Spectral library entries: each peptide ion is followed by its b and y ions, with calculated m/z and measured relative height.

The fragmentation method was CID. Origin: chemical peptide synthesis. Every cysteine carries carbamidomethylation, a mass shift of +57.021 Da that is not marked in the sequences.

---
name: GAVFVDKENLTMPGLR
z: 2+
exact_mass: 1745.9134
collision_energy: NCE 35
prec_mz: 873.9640
peak_list:
- [288.203, 33, "y2"]
- [345.224, 50, "y3"]
- [375.203, 191, "b4"]
- [442.277, 970, "y4"]
- [451.250, 26, "y8 2+"]
- [474.271, 151, "b5"]
- [537.285, 28, "b10 2+"]
- [573.318, 478, "y5"]
- [579.819, 190, "y10 2+"]
- [587.809, 62, "b11 2+"]
- [589.298, 177, "b6"]
- [637.332, 143, "y11 2+"]
- [653.329, 56, "b12 2+"]
- [674.365, 605, "y6"]
- [686.866, 151, "y12 2+"]
- [717.393, 126, "b7"]
- [730.366, 76, "b14 2+"]
- [760.401, 707, "y13 2+"]
- [787.449, 274, "y7"]
- [809.935, 240, "y14 2+"]
- [845.453, 360, "y15 2+"]
- [846.436, 545, "b8"]
- [901.492, 650, "y8"]
- [960.479, 105, "b9"]
- [1030.535, 926, "y9"]
- [1073.563, 220, "b10"]
- [1158.630, 702, "y10"]
- [1174.610, 150, "b11"]
- [1273.657, 1000, "y11"]
- [1305.651, 477, "b12"]
- [1372.725, 271, "y12"]
- [1402.703, 36, "b13"]
- [1459.725, 25, "b14"]
- [1519.794, 112, "y13"]
- [1572.809, 112, "b15"]
- [1618.862, 9, "y14"]

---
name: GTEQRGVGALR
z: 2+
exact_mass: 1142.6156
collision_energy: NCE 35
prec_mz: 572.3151
peak_list:
- [175.119, 71, "y1"]
- [258.169, 8, "y5 2+"]
- [288.119, 27, "b3"]
- [288.203, 27, "y2"]
- [315.154, 1, "b6 2+"]
- [359.240, 22, "y3"]
- [364.688, 19, "b7 2+"]
- [364.730, 19, "y7 2+"]
- [393.199, 1, "b8 2+"]
- [416.178, 155, "b4"]
- [416.262, 155, "y4"]
- [428.717, 1000, "b9 2+"]
- [428.759, 1000, "y8 2+"]
- [485.259, 8, "b10 2+"]
- [493.281, 26, "y9 2+"]
- [515.330, 39, "y5"]
- [572.279, 1, "b5"]
- [572.352, 1, "y6"]
- [629.300, 14, "b6"]
- [728.369, 68, "b7"]
- [728.453, 68, "y7"]
- [785.390, 32, "b8"]
- [856.427, 118, "b9"]
- [856.511, 118, "y8"]
- [969.511, 229, "b10"]
- [985.554, 1, "y9"]

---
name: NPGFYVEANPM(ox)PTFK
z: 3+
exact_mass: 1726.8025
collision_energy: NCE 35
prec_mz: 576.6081
peak_list:
- [198.118, 2, "y3 2+"]
- [212.103, 33, "b2"]
- [269.124, 13, "b3"]
- [294.181, 50, "y2"]
- [368.689, 677, "y6 2+"]
- [395.229, 50, "y3"]
- [425.710, 200, "y7 2+"]
- [461.229, 140, "y8 2+"]
- [492.282, 139, "y4"]
- [525.750, 73, "y9 2+"]
- [579.256, 25, "b5"]
- [639.317, 97, "y5"]
- [656.816, 96, "y11 2+"]
- [678.325, 453, "b6"]
- [730.350, 108, "y12 2+"]
- [736.370, 976, "y6"]
- [758.861, 279, "y13 2+"]
- [807.367, 1000, "b7"]
- [807.387, 1000, "y14 2+"]
- [850.413, 200, "y7"]
- [878.404, 448, "b8"]
- [921.450, 65, "y8"]
- [992.447, 436, "b9"]
- [1050.492, 12, "y9"]
- [1089.500, 5, "b10"]
- [1236.535, 13, "b11"]

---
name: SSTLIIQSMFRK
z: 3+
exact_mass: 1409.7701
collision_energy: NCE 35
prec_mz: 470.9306
peak_list:
- [147.113, 27, "y1"]
- [152.111, 1, "y2 2+"]
- [175.071, 61, "b2"]
- [276.119, 15, "b3"]
- [291.165, 2, "y4 2+"]
- [303.214, 2, "y2"]
- [334.681, 9, "y5 2+"]
- [389.203, 28, "b4"]
- [398.710, 17, "y6 2+"]
- [450.282, 19, "y3"]
- [455.252, 87, "y7 2+"]
- [502.287, 16, "b5"]
- [511.794, 284, "y8 2+"]
- [568.336, 308, "y9 2+"]
- [581.323, 4, "y4"]
- [615.371, 8, "b6"]
- [618.860, 1000, "y10 2+"]
- [632.840, 7, "b11 2+"]
- [662.376, 66, "y11 2+"]
- [668.355, 41, "y5"]
- [743.430, 3, "b7"]
- [796.413, 2, "y6"]
- [909.497, 1, "y7"]
- [961.502, 2, "b9"]
- [1022.582, 1, "y8"]

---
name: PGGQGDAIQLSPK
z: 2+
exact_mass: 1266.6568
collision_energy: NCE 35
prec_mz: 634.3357
peak_list:
- [212.103, 54, "b3"]
- [244.166, 319, "y2"]
- [331.198, 445, "y3"]
- [340.162, 272, "b4"]
- [343.216, 3, "y6 2+"]
- [397.183, 58, "b5"]
- [436.248, 6, "y8 2+"]
- [444.282, 176, "y4"]
- [512.210, 669, "b6"]
- [528.788, 26, "y10 2+"]
- [557.299, 41, "y11 2+"]
- [572.340, 420, "y5"]
- [583.247, 76, "b7"]
- [585.809, 43, "y12 2+"]
- [685.424, 316, "y6"]
- [696.331, 259, "b8"]
- [756.461, 866, "y7"]
- [824.390, 167, "b9"]
- [871.488, 321, "y8"]
- [928.510, 1000, "y9"]
- [937.474, 302, "b10"]
- [1024.506, 427, "b11"]
- [1056.568, 82, "y10"]
- [1113.590, 295, "y11"]
- [1121.559, 17, "b12"]
- [1170.611, 278, "y12"]